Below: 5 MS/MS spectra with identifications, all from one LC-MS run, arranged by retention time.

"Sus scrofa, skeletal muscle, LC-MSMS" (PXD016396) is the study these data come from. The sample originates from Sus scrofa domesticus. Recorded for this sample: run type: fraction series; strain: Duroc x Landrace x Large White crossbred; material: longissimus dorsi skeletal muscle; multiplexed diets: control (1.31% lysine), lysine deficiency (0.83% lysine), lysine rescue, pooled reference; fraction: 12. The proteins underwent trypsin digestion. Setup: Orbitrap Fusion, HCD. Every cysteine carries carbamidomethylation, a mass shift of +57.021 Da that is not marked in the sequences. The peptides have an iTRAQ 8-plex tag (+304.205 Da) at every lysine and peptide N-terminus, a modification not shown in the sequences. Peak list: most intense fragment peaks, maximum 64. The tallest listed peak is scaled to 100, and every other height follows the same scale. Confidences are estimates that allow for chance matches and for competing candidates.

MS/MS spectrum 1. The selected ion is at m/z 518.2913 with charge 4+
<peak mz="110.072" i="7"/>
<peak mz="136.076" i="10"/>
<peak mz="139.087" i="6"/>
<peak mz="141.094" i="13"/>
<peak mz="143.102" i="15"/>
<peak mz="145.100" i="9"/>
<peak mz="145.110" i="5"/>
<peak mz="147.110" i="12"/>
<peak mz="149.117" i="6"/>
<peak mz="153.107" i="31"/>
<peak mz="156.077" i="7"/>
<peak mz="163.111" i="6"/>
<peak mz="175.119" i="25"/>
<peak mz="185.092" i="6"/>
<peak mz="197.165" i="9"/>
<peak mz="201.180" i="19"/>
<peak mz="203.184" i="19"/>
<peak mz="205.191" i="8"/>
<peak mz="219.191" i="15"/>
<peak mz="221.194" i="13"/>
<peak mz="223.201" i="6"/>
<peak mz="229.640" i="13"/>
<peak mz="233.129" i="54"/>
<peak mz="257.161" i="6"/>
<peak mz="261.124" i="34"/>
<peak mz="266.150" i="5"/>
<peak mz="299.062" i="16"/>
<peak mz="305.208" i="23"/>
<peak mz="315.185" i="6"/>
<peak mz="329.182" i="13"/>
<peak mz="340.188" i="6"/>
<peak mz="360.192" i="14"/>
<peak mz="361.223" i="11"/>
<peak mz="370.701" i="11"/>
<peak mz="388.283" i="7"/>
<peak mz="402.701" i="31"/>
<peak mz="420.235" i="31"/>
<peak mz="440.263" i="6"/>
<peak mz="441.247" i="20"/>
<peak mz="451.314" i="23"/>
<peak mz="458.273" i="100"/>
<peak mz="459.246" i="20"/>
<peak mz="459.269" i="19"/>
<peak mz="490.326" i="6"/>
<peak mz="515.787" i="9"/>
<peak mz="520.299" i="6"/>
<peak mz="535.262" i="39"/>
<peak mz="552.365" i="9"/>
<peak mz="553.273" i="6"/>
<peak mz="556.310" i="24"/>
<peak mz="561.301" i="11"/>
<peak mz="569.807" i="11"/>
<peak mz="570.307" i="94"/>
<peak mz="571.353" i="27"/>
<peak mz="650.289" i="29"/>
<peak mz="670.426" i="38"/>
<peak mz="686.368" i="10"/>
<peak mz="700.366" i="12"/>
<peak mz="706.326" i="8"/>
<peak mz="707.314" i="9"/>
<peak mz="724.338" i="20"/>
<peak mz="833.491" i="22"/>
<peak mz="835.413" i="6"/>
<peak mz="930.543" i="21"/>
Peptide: QSHM[+15.9949]LLIEDMTK
Conf.: probable
Could also be: none
Precursor error: +12.1 ppm; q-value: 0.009; Measured neutral mass: 2069.136 Da
Peaks accounted for:
<peak mz="110.072" i="7"/> <imm. H>
<peak mz="136.076" i="10"/> <?>
<peak mz="139.087" i="6"/> <?>
<peak mz="141.094" i="13"/> <?>
<peak mz="143.102" i="15"/> <?>
<peak mz="145.100" i="9"/> <?>
<peak mz="145.110" i="5"/> <?>
<peak mz="147.110" i="12"/> <?>
<peak mz="149.117" i="6"/> <?>
<peak mz="153.107" i="31"/> <?>
<peak mz="156.077" i="7"/> <?>
<peak mz="163.111" i="6"/> <?>
<peak mz="175.119" i="25"/> <?>
<peak mz="185.092" i="6"/> <?>
<peak mz="197.165" i="9"/> <?>
<peak mz="201.180" i="19"/> <?>
<peak mz="203.184" i="19"/> <?>
<peak mz="205.191" i="8"/> <?>
<peak mz="219.191" i="15"/> <?>
<peak mz="221.194" i="13"/> <?>
<peak mz="223.201" i="6"/> <?>
<peak mz="229.640" i="13"/> <?>
<peak mz="233.129" i="54"/> <?>
<peak mz="257.161" i="6"/> <?>
<peak mz="261.124" i="34"/> <?>
<peak mz="266.150" i="5"/> <?>
<peak mz="299.062" i="16"/> <?>
<peak mz="305.208" i="23"/> <?>
<peak mz="315.185" i="6"/> <?>
<peak mz="329.182" i="13"/> <b3++>
<peak mz="340.188" i="6"/> <?>
<peak mz="360.192" i="14"/> <?>
<peak mz="361.223" i="11"/> <?>
<peak mz="370.701" i="11"/> <?>
<peak mz="388.283" i="7"/> <?>
<peak mz="402.701" i="31"/> <b4++>
<peak mz="420.235" i="31"/> <?>
<peak mz="440.263" i="6"/> <?>
<peak mz="441.247" i="20"/> <?>
<peak mz="451.314" i="23"/> <y1>
<peak mz="458.273" i="100"/> <?>
<peak mz="459.246" i="20"/> <b5++>
<peak mz="459.269" i="19"/> <?>
<peak mz="490.326" i="6"/> <?>
<peak mz="515.787" i="9"/> <b6++>
<peak mz="520.299" i="6"/> <b2>
<peak mz="535.262" i="39"/> <?>
<peak mz="552.365" i="9"/> <y2>
<peak mz="553.273" i="6"/> <?>
<peak mz="556.310" i="24"/> <?>
<peak mz="561.301" i="11"/> <?>
<peak mz="569.807" i="11"/> <?>
<peak mz="570.307" i="94"/> <?>
<peak mz="571.353" i="27"/> <?>
<peak mz="650.289" i="29"/> <?>
<peak mz="670.426" i="38"/> <?>
<peak mz="686.368" i="10"/> <?>
<peak mz="700.366" i="12"/> <?>
<peak mz="706.326" i="8"/> <?>
<peak mz="707.314" i="9"/> <?>
<peak mz="724.338" i="20"/> <?>
<peak mz="833.491" i="22"/> <?>
<peak mz="835.413" i="6"/> <?>
<peak mz="930.543" i="21"/> <?>

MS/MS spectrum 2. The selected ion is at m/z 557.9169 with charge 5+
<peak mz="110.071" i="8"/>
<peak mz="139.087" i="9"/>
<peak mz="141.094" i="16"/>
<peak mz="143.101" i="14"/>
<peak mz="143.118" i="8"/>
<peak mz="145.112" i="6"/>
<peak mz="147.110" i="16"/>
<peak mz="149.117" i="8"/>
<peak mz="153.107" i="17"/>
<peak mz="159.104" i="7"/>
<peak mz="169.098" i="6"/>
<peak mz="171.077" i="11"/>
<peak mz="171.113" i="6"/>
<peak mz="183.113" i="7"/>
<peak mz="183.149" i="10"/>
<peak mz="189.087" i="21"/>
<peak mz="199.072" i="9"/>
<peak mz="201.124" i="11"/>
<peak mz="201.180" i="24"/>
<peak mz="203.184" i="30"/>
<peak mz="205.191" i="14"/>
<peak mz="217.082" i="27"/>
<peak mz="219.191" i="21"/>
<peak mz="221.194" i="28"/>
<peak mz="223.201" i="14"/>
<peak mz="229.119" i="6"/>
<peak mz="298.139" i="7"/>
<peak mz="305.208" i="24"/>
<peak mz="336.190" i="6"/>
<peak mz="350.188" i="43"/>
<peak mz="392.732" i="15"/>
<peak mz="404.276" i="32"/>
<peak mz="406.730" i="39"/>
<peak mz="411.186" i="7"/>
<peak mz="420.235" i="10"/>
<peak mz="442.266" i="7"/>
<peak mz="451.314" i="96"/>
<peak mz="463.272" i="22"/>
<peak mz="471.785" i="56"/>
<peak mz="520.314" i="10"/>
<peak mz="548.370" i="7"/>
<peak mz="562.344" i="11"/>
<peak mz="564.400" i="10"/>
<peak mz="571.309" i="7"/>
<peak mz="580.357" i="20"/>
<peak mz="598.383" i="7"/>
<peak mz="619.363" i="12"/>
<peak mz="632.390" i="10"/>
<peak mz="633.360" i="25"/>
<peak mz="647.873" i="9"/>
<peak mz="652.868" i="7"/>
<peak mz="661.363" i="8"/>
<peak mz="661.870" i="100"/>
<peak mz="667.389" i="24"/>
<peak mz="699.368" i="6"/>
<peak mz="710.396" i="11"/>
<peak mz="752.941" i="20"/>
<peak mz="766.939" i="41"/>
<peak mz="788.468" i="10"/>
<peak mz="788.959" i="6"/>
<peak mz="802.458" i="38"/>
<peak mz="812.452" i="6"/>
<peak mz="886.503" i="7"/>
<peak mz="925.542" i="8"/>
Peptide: VLDRPGPPEGPLAVSEVTSEK
Conf.: secure
Could also be: none
Precursor error: -0.1 ppm; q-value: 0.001; Measured neutral mass: 2784.548 Da
Peaks accounted for:
<peak mz="110.071" i="8"/> <?>
<peak mz="139.087" i="9"/> <?>
<peak mz="141.094" i="16"/> <?>
<peak mz="143.101" i="14"/> <?>
<peak mz="143.118" i="8"/> <internal-AV-CO>
<peak mz="145.112" i="6"/> <?>
<peak mz="147.110" i="16"/> <?>
<peak mz="149.117" i="8"/> <?>
<peak mz="153.107" i="17"/> <?>
<peak mz="159.104" i="7"/> <?>
<peak mz="169.098" i="6"/> <?>
<peak mz="171.077" i="11"/> <internal-TS-H2O>
<peak mz="171.113" i="6"/> <internal-AV>
<peak mz="183.113" i="7"/> <internal-VT-H2O>
<peak mz="183.149" i="10"/> <?>
<peak mz="189.087" i="21"/> <internal-TS>
<peak mz="199.072" i="9"/> <internal-SE-H2O>
<peak mz="201.124" i="11"/> <internal-VT>
<peak mz="201.180" i="24"/> <?>
<peak mz="203.184" i="30"/> <?>
<peak mz="205.191" i="14"/> <?>
<peak mz="217.082" i="27"/> <internal-SE>
<peak mz="219.191" i="21"/> <?>
<peak mz="221.194" i="28"/> <?>
<peak mz="223.201" i="14"/> <?>
<peak mz="229.119" i="6"/> <internal-LD>
<peak mz="298.139" i="7"/> <?>
<peak mz="305.208" i="24"/> <?>
<peak mz="336.190" i="6"/> <?>
<peak mz="350.188" i="43"/> <?>
<peak mz="392.732" i="15"/> <?>
<peak mz="404.276" i="32"/> <b1>
<peak mz="406.730" i="39"/> <?>
<peak mz="411.186" i="7"/> <?>
<peak mz="420.235" i="10"/> <?>
<peak mz="442.266" i="7"/> <?>
<peak mz="451.314" i="96"/> <y1>
<peak mz="463.272" i="22"/> <b6-NH3++>
<peak mz="471.785" i="56"/> <b6++>
<peak mz="520.314" i="10"/> <b7++>
<peak mz="548.370" i="7"/> <?>
<peak mz="562.344" i="11"/> <y2-H2O>
<peak mz="564.400" i="10"/> <?>
<peak mz="571.309" i="7"/> <?>
<peak mz="580.357" i="20"/> <y2>
<peak mz="598.383" i="7"/> <?>
<peak mz="619.363" i="12"/> <?>
<peak mz="632.390" i="10"/> <b3>
<peak mz="633.360" i="25"/> <b9++>
<peak mz="647.873" i="9"/> <?>
<peak mz="652.868" i="7"/> <b10-H2O++>
<peak mz="661.363" i="8"/> <?>
<peak mz="661.870" i="100"/> <b10++>
<peak mz="667.389" i="24"/> <y3>
<peak mz="699.368" i="6"/> <?>
<peak mz="710.396" i="11"/> <b11++>
<peak mz="752.941" i="20"/> <?>
<peak mz="766.939" i="41"/> <b12++>
<peak mz="788.468" i="10"/> <?>
<peak mz="788.959" i="6"/> <?>
<peak mz="802.458" i="38"/> <b13++>
<peak mz="812.452" i="6"/> <?>
<peak mz="886.503" i="7"/> <b15-H2O++>
<peak mz="925.542" i="8"/> <b6-NH3>

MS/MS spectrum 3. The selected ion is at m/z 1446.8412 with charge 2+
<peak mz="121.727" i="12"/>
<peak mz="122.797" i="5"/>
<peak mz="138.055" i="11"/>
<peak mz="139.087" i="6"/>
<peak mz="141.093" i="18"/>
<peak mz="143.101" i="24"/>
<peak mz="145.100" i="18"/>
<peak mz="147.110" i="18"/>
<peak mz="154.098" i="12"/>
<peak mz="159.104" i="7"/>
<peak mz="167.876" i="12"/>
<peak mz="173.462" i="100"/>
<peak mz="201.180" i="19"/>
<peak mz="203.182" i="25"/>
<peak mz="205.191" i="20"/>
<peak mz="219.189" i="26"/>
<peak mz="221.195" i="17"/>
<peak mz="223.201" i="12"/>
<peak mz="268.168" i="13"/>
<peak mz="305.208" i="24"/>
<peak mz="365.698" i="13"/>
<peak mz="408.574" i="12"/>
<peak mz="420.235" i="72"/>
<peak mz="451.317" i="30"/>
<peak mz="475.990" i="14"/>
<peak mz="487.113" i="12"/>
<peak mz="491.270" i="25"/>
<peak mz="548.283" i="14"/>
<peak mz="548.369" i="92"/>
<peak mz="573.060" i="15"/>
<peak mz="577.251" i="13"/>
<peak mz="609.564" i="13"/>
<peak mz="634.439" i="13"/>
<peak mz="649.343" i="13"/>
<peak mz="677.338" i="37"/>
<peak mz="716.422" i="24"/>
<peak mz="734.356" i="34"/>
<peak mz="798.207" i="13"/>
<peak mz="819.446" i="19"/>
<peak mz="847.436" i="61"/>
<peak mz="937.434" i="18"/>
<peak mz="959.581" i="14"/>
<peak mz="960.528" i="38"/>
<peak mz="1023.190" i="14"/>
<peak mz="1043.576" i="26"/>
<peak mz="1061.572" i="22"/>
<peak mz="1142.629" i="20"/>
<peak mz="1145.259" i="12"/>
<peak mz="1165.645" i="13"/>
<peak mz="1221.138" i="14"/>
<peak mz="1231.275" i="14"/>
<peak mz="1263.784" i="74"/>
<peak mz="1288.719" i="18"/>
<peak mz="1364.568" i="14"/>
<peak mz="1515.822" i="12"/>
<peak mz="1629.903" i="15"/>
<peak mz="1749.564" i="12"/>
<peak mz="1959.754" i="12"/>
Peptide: DAGEGLLTVQILDPEGKPK
Conf.: secure
Could also be: none
Precursor error: -2.0 ppm; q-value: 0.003; Measured neutral mass: 2891.668 Da
Peaks accounted for:
<peak mz="121.727" i="12"/> <?>
<peak mz="122.797" i="5"/> <?>
<peak mz="138.055" i="11"/> <?>
<peak mz="139.087" i="6"/> <?>
<peak mz="141.093" i="18"/> <?>
<peak mz="143.101" i="24"/> <?>
<peak mz="145.100" i="18"/> <?>
<peak mz="147.110" i="18"/> <?>
<peak mz="154.098" i="12"/> <?>
<peak mz="159.104" i="7"/> <?>
<peak mz="167.876" i="12"/> <?>
<peak mz="173.462" i="100"/> <?>
<peak mz="201.180" i="19"/> <?>
<peak mz="203.182" i="25"/> <?>
<peak mz="205.191" i="20"/> <?>
<peak mz="219.189" i="26"/> <?>
<peak mz="221.195" i="17"/> <?>
<peak mz="223.201" i="12"/> <?>
<peak mz="268.168" i="13"/> <?>
<peak mz="305.208" i="24"/> <?>
<peak mz="365.698" i="13"/> <?>
<peak mz="408.574" i="12"/> <?>
<peak mz="420.235" i="72"/> <b1>
<peak mz="451.317" i="30"/> <y1>
<peak mz="475.990" i="14"/> <?>
<peak mz="487.113" i="12"/> <?>
<peak mz="491.270" i="25"/> <b2>
<peak mz="548.283" i="14"/> <?>
<peak mz="548.369" i="92"/> <y2>
<peak mz="573.060" i="15"/> <?>
<peak mz="577.251" i="13"/> <?>
<peak mz="609.564" i="13"/> <?>
<peak mz="634.439" i="13"/> <?>
<peak mz="649.343" i="13"/> <a4>
<peak mz="677.338" i="37"/> <b4>
<peak mz="716.422" i="24"/> <internal-PEGK>
<peak mz="734.356" i="34"/> <b5>
<peak mz="798.207" i="13"/> <?>
<peak mz="819.446" i="19"/> <a6>
<peak mz="847.436" i="61"/> <b6>
<peak mz="937.434" i="18"/> <?>
<peak mz="959.581" i="14"/> <?>
<peak mz="960.528" i="38"/> <b7>
<peak mz="1023.190" i="14"/> <?>
<peak mz="1043.576" i="26"/> <b8-H2O>
<peak mz="1061.572" i="22"/> <b8>
<peak mz="1142.629" i="20"/> <b9-H2O>
<peak mz="1145.259" i="12"/> <?>
<peak mz="1165.645" i="13"/> <?>
<peak mz="1221.138" i="14"/> <?>
<peak mz="1231.275" i="14"/> <?>
<peak mz="1263.784" i="74"/> <y6>
<peak mz="1288.719" i="18"/> <b10>
<peak mz="1364.568" i="14"/> <?>
<peak mz="1515.822" i="12"/> <?>
<peak mz="1629.903" i="15"/> <b13>
<peak mz="1749.564" i="12"/> <?>
<peak mz="1959.754" i="12"/> <?>

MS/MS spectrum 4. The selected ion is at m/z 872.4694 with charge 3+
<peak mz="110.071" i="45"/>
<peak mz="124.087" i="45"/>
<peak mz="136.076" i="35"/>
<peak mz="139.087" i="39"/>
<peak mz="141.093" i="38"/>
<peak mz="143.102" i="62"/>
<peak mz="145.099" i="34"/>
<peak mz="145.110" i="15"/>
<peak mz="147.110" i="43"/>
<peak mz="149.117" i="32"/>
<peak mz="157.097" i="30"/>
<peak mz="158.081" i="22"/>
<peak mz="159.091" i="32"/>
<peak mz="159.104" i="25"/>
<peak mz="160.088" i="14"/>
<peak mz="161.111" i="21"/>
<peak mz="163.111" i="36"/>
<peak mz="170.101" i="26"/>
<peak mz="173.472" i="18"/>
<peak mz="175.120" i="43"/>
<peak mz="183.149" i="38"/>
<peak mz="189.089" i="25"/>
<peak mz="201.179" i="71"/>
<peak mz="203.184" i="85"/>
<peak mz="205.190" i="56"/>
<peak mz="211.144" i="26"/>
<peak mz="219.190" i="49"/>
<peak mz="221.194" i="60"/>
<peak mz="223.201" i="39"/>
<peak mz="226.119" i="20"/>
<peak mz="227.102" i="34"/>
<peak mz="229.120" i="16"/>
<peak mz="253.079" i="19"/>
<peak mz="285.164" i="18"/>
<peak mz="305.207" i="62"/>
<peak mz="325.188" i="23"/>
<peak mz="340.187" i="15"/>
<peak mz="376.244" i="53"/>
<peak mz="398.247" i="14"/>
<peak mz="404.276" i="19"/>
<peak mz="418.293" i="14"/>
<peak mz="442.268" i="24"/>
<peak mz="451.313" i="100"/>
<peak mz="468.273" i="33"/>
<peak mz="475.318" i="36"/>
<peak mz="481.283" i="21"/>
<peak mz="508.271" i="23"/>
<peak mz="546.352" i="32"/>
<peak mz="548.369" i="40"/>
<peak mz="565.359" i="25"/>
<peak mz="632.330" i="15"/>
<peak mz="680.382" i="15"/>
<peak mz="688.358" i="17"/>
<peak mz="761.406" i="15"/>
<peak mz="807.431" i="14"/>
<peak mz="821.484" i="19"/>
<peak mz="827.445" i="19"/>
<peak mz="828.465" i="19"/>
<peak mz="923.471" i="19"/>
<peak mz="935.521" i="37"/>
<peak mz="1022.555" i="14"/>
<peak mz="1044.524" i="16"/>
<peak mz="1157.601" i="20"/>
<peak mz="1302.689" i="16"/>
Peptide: AVAFQNPQAQVLENLHAAAYR
Conf.: probable
Could also be: none
Precursor error: -2.3 ppm; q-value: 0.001; Measured neutral mass: 2614.386 Da
Peaks accounted for:
<peak mz="110.071" i="45"/> <imm. H>
<peak mz="124.087" i="45"/> <?>
<peak mz="136.076" i="35"/> <imm. Y>
<peak mz="139.087" i="39"/> <?>
<peak mz="141.093" i="38"/> <?>
<peak mz="143.102" i="62"/> <?>
<peak mz="145.099" i="34"/> <?>
<peak mz="145.110" i="15"/> <?>
<peak mz="147.110" i="43"/> <?>
<peak mz="149.117" i="32"/> <?>
<peak mz="157.097" i="30"/> <?>
<peak mz="158.081" i="22"/> <?>
<peak mz="159.091" i="32"/> <?>
<peak mz="159.104" i="25"/> <?>
<peak mz="160.088" i="14"/> <?>
<peak mz="161.111" i="21"/> <?>
<peak mz="163.111" i="36"/> <?>
<peak mz="170.101" i="26"/> <?>
<peak mz="173.472" i="18"/> <?>
<peak mz="175.120" i="43"/> <y1>
<peak mz="183.149" i="38"/> <?>
<peak mz="189.089" i="25"/> <?>
<peak mz="201.179" i="71"/> <?>
<peak mz="203.184" i="85"/> <?>
<peak mz="205.190" i="56"/> <?>
<peak mz="211.144" i="26"/> <?>
<peak mz="219.190" i="49"/> <?>
<peak mz="221.194" i="60"/> <?>
<peak mz="223.201" i="39"/> <?>
<peak mz="226.119" i="20"/> <?>
<peak mz="227.102" i="34"/> <?>
<peak mz="229.120" i="16"/> <?>
<peak mz="253.079" i="19"/> <?>
<peak mz="285.164" i="18"/> <?>
<peak mz="305.207" i="62"/> <?>
<peak mz="325.188" i="23"/> <?>
<peak mz="340.187" i="15"/> <?>
<peak mz="376.244" i="53"/> <b1>
<peak mz="398.247" i="14"/> <?>
<peak mz="404.276" i="19"/> <?>
<peak mz="418.293" i="14"/> <?>
<peak mz="442.268" i="24"/> <?>
<peak mz="451.313" i="100"/> <?>
<peak mz="468.273" i="33"/> <?>
<peak mz="475.318" i="36"/> <b2>
<peak mz="481.283" i="21"/> <?>
<peak mz="508.271" i="23"/> <?>
<peak mz="546.352" i="32"/> <b3>
<peak mz="548.369" i="40"/> <?>
<peak mz="565.359" i="25"/> <?>
<peak mz="632.330" i="15"/> <?>
<peak mz="680.382" i="15"/> <?>
<peak mz="688.358" i="17"/> <y6>
<peak mz="761.406" i="15"/> <?>
<peak mz="807.431" i="14"/> <?>
<peak mz="821.484" i="19"/> <b5>
<peak mz="827.445" i="19"/> <?>
<peak mz="828.465" i="19"/> <?>
<peak mz="923.471" i="19"/> <?>
<peak mz="935.521" i="37"/> <b6>
<peak mz="1022.555" i="14"/> <?>
<peak mz="1044.524" i="16"/> <y9>
<peak mz="1157.601" i="20"/> <y10>
<peak mz="1302.689" i="16"/> <?>

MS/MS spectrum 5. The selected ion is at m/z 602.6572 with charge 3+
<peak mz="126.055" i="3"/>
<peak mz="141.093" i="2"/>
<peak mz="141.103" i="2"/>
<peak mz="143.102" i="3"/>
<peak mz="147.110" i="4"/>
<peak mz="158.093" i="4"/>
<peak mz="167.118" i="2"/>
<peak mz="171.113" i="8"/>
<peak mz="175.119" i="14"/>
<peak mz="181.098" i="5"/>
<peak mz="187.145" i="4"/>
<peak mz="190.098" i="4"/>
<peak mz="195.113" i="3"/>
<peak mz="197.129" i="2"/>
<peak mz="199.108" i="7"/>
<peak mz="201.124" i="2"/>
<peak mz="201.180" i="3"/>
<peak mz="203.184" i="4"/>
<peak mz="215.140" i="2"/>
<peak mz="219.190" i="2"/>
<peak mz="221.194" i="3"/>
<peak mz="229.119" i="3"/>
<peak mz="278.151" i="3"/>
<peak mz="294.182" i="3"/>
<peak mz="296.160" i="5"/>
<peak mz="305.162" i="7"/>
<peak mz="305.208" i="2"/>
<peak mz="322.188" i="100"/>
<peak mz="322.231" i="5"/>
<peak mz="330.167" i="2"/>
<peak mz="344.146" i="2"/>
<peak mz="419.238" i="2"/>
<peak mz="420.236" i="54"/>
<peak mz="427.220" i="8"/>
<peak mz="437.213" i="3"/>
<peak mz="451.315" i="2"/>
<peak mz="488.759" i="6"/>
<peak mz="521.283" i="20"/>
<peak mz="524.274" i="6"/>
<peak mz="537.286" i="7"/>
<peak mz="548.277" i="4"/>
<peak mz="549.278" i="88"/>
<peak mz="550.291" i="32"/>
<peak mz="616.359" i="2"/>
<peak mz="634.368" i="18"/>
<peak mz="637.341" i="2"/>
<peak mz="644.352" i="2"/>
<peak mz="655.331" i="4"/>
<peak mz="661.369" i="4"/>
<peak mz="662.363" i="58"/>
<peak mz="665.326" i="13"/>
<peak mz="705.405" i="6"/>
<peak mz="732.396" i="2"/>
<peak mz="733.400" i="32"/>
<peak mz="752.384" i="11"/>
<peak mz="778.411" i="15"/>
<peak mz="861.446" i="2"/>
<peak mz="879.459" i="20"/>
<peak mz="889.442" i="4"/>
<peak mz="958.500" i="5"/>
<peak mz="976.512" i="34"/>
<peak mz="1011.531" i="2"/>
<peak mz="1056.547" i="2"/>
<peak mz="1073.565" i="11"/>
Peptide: DELAPPTLDLDFR
Conf.: secure
Could also be: none
Precursor error: -0.9 ppm; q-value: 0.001; Measured neutral mass: 1804.950 Da
Peaks accounted for:
<peak mz="126.055" i="3"/> <?>
<peak mz="141.093" i="2"/> <?>
<peak mz="141.103" i="2"/> <?>
<peak mz="143.102" i="3"/> <?>
<peak mz="147.110" i="4"/> <?>
<peak mz="158.093" i="4"/> <y1-NH3>
<peak mz="167.118" i="2"/> <internal-PP-CO>
<peak mz="171.113" i="8"/> <internal-PT-CO>
<peak mz="175.119" i="14"/> <y1>
<peak mz="181.098" i="5"/> <internal-PT-H2O>
<peak mz="187.145" i="4"/> <internal-TL-CO>
<peak mz="190.098" i="4"/> <?>
<peak mz="195.113" i="3"/> <internal-PP>
<peak mz="197.129" i="2"/> <internal-TL-H2O>
<peak mz="199.108" i="7"/> <internal-PT>
<peak mz="201.124" i="2"/> <internal-LD-CO>
<peak mz="201.180" i="3"/> <?>
<peak mz="203.184" i="4"/> <?>
<peak mz="215.140" i="2"/> <internal-TL>
<peak mz="219.190" i="2"/> <?>
<peak mz="221.194" i="3"/> <?>
<peak mz="229.119" i="3"/> <internal-LD>
<peak mz="278.151" i="3"/> <internal-PPT-H2O>
<peak mz="294.182" i="3"/> <?>
<peak mz="296.160" i="5"/> <internal-PPT>
<peak mz="305.162" i="7"/> <y2-NH3>
<peak mz="305.208" i="2"/> <?>
<peak mz="322.188" i="100"/> <y2>
<peak mz="322.231" i="5"/> <?>
<peak mz="330.167" i="2"/> <internal-TLD>
<peak mz="344.146" i="2"/> <internal-DLD>
<peak mz="419.238" i="2"/> <?>
<peak mz="420.236" i="54"/> <b1>
<peak mz="427.220" i="8"/> <internal-PTLD>
<peak mz="437.213" i="3"/> <y3>
<peak mz="451.315" i="2"/> <?>
<peak mz="488.759" i="6"/> <y8++>
<peak mz="521.283" i="20"/> <a2>
<peak mz="524.274" i="6"/> <internal-PPTLD>
<peak mz="537.286" i="7"/> <y9++>
<peak mz="548.277" i="4"/> <?>
<peak mz="549.278" i="88"/> <b2>
<peak mz="550.291" i="32"/> <?>
<peak mz="616.359" i="2"/> <?>
<peak mz="634.368" i="18"/> <a3>
<peak mz="637.341" i="2"/> <?>
<peak mz="644.352" i="2"/> <b3-H2O>
<peak mz="655.331" i="4"/> <internal-PTLDLD>
<peak mz="661.369" i="4"/> <?>
<peak mz="662.363" i="58"/> <b3>
<peak mz="665.326" i="13"/> <y5>
<peak mz="705.405" i="6"/> <a4>
<peak mz="732.396" i="2"/> <?>
<peak mz="733.400" i="32"/> <b4>
<peak mz="752.384" i="11"/> <?>
<peak mz="778.411" i="15"/> <y6>
<peak mz="861.446" i="2"/> <y7-H2O>
<peak mz="879.459" i="20"/> <y7>
<peak mz="889.442" i="4"/> <?>
<peak mz="958.500" i="5"/> <y8-H2O>
<peak mz="976.512" i="34"/> <y8>
<peak mz="1011.531" i="2"/> <?>
<peak mz="1056.547" i="2"/> <y9-NH3>
<peak mz="1073.565" i="11"/> <y9>